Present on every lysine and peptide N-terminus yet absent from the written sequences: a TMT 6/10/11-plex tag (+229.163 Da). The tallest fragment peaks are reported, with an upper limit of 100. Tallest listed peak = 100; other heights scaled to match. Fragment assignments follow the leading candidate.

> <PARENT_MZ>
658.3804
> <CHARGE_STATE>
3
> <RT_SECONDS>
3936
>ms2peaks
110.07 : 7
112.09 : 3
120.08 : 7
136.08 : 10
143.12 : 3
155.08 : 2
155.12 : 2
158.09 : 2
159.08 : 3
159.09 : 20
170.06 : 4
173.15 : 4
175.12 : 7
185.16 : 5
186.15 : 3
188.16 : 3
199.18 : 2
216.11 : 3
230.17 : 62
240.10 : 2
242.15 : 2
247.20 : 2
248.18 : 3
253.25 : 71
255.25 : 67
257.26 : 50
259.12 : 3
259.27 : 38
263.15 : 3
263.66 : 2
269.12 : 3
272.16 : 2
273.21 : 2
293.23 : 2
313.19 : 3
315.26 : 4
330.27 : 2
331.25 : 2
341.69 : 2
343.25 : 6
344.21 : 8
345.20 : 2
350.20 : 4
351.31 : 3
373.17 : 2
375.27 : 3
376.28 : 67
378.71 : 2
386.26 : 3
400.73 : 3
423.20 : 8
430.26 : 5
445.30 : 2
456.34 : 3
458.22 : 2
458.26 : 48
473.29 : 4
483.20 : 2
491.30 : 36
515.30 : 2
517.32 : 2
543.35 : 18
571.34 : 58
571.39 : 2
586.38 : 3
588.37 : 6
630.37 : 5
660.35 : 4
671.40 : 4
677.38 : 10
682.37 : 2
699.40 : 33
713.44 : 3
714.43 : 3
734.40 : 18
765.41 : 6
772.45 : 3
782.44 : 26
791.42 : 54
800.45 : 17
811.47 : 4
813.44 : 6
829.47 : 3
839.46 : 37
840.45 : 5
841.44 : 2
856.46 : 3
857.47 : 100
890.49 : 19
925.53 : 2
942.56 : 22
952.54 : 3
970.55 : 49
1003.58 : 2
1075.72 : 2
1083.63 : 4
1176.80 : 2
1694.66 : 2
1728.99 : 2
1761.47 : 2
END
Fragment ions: 376.28 y1 +K | 491.30 y2 +D | 677.38 y3 +W | 734.40 y4 +G | 791.42 y5 +G | 890.49 y6 +V | 1003.58 y7 +I | 344.21 b1 +N | 458.26 b2 +N | 571.34 b3 +L | 699.40 b4 +Q | 800.45 b5 +T | 857.47 b6 +G | 970.55 b7 +L | 1083.63 b8 +I | 473.29 y2-H2O | 660.35 y3-NH3 | 682.37 b4-NH3 | 782.44 b5-H2O | 839.46 b6-H2O | 840.45 b6-NH3 | 952.54 b7-H2O | 430.26 a2 | 543.35 a3 | 671.40 a4 | 772.45 a5 | 829.47 a6 | 942.56 a7 | 159.08 internal-TG | 242.15 internal-LQ | 272.16 internal-TGL | 159.09 imm W | 230.17 cleaved tag
ID: NNLQTGLIVGGWDK (very strong)
Mods: only the fixed ones | Precursor mass error: +2.3 ppm | Cleavages seen: 13 of 13 | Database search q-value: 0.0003 | Source protein: Proteasome subunit beta (KIW84_050865, A0A9D4WIJ8) | Taxon: Pisum sativum | Stretches of unproven order: none

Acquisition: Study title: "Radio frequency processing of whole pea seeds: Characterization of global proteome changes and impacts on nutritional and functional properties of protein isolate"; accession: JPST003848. The origin of the sample is Lathyrus oleraceus subsp. oleraceus. Recorded for this sample: material: seed protein isolate. Digestion: trypsin. What were the spectra measured on? Q Exactive.